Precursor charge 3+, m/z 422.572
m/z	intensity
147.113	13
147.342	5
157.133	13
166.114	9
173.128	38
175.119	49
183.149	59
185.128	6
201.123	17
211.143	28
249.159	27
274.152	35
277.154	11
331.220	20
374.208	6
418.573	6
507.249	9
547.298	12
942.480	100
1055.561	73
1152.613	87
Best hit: LPLYLYGDRR
Certainty: very strong
Other possibilities: none
Mods: none | Chemical formula: C59H92N16O15 | Calculated monoisotopic mass: 1264.6928 Da | Explained intensity: 75% | Cleavages seen: 5 of 9 | Protein: Dynein heavy chain, cytoplasmic (dhc-1, Q19020) | Location: 4530-4539 | Taxon: Caenorhabditis elegans | Stretches of unproven order: Y4-D8
Fragment annotation:
166.114 → y2^2
175.119 → y1
183.149 → a2
211.143 → b2
249.159 → int. LY-CO
277.154 → int. LY
331.220 → y2
374.208 → int. PLY
942.480 → y7
1055.561 → y8
1152.613 → y9

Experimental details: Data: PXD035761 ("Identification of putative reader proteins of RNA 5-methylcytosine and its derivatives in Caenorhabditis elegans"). Sample species: Caenorhabditis elegans. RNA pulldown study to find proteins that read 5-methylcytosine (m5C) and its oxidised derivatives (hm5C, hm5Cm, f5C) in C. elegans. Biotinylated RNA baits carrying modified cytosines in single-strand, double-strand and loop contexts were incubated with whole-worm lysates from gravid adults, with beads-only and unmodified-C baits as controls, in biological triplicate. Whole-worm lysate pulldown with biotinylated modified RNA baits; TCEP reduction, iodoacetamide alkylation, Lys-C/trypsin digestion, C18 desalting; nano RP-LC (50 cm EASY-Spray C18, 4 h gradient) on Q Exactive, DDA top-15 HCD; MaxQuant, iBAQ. Experimental condition: material: whole worm lysate, RNA bait pulldown; time: gravid adult; medium: NGM plates with E. coli HB101. The enzyme used for digestion was trypsin. MS instrument: Q Exactive. Fragments with a clear isotope pattern were recalculated as singly charged ions.